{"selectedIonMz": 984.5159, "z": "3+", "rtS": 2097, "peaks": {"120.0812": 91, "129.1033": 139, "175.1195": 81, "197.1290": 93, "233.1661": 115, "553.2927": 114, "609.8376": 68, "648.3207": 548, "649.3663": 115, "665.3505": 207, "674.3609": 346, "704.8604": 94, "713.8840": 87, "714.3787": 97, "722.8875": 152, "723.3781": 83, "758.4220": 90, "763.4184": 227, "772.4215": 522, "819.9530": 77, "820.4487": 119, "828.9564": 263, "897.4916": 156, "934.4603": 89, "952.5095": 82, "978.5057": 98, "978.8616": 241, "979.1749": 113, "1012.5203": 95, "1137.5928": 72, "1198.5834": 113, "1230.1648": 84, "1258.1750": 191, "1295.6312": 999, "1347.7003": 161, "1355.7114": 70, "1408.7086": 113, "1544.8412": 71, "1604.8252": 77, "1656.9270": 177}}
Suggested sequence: EIGHGALAERALEPVIPGEDTFPYTIR (confidence 0.99)
Modifications: none
Chemical formula: C133H207N35O41
Theoretical neutral mass: 2950.5189 Da
Error: +2.4 ppm
Intensity explained: 83%
Backbone bonds with an ion: 13 of 26
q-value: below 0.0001
Source protein: Polyribonucleotide nucleotidyltransferase (pnp, A0A1M6B5I4)
Position in protein: 411-437
Measured neutral mass: 2950.526 Da
Order not fixed by the main ion series: E1-H4, G5-L7, A8-A11, G18-E19, T21-F22, P23-I26
Marked peaks: 1295.6312 = y11, 648.3207 = y11^2+, 772.4215 = b15^2+, 674.3609 = b13^2+, 828.9564 = b16^2+, 763.4184 = b15-18^2+, 665.3505 = b13-18^2+, 1258.1750 = y23^2+, 1656.9270 = b16, 1347.7003 = b13, 897.4916 = y7, 722.8875 = b14^2+, 820.4487 = b16-17^2+, 649.3663 = y5, 553.2927 = b11^2+, 1198.5834 = y10, 1408.7086 = y12, 978.5057 = precursor-18^3+, 714.3787 = b14-17^2+, 1012.5203 = y8, 704.8604 = y12^2+, 197.1290 = internal PV, 120.0812 = immonium F, 713.8840 = b14-18^2+, 175.1195 = y1, 1604.8252 = y14, 819.9530 = b16-18^2+, 1137.5928 = y20^2+, 609.8376 = b12^2+

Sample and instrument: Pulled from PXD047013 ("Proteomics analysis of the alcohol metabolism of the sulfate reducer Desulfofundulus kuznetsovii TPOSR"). The sample was prepared from Desulfofundulus sp. TPOSR. Recorded for this sample: strain: TPOSR (DSM 110707); genome: GCF_011393055.1; material: cells; treatment: lactate (20 mM) as electron donor; time: mid-exponential phase. Digestion protease: trypsin. Measured on Orbitrap Exploris 480 (HCD).